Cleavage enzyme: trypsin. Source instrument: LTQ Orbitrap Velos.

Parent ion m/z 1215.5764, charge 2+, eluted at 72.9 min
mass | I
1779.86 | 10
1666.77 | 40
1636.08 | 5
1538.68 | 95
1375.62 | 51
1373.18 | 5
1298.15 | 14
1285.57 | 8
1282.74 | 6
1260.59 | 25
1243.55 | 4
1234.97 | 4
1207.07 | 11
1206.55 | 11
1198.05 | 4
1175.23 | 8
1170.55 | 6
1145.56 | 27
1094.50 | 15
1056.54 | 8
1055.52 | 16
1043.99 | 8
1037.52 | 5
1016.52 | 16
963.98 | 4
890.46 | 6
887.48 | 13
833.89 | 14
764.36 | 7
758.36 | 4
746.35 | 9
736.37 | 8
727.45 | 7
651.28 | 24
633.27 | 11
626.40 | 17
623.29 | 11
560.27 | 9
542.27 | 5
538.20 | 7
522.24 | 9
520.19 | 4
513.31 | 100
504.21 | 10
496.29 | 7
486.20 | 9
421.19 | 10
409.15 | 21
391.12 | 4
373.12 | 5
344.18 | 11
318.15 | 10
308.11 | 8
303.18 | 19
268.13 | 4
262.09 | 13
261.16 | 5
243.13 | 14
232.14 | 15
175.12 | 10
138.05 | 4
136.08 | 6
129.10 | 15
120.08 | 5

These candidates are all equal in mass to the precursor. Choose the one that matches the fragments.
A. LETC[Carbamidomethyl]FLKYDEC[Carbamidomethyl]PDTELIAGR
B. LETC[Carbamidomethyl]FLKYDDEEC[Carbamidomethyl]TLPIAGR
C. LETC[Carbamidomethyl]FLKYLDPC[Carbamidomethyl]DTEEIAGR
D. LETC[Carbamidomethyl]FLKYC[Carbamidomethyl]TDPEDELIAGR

B - LETC[Carbamidomethyl]FLKYDDEEC[Carbamidomethyl]TLPIAGR.

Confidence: 0.99
Ions assigned: 120.08 = F immonium; 136.08 = Y immonium; 175.12 = y1+; 232.14 = y2+; 243.13 = b2+; 261.16 = int FL; 262.09 = int TC[Carbamidomethyl]; 303.18 = y3+; 308.11 = int C[Carbamidomethyl]F; 344.18 = b3+; 409.15 = int TC[Carbamidomethyl]F; 421.19 = int C[Carbamidomethyl]FL; 486.20 = b4-H2O+; 496.29 = y5-NH3+; 504.21 = b4+; 513.31 = y5+; 522.24 = int TC[Carbamidomethyl]FL; 538.20 = int ETC[Carbamidomethyl]F; 623.29 = a5+; 626.40 = y6+; 633.27 = b5-H2O+; 651.28 = b5+; 727.45 = y7+; 736.37 = a6+; 746.35 = b6-H2O+; 764.36 = b6+; 833.89 = y14++; 887.48 = y8+; 1016.52 = y9+; 1037.52 = b8-H2O+; 1043.99 = y17++; 1055.52 = b8+; 1094.50 = y18++; 1145.56 = y10+; 1170.55 = b9+; 1206.55 = prec-H2O++; 1207.07 = prec-NH3++; 1243.55 = y11-NH3+; 1260.59 = y11+; 1285.57 = b10+; 1375.62 = y12+; 1538.68 = y13+; 1666.77 = y14+; 1779.86 = y15+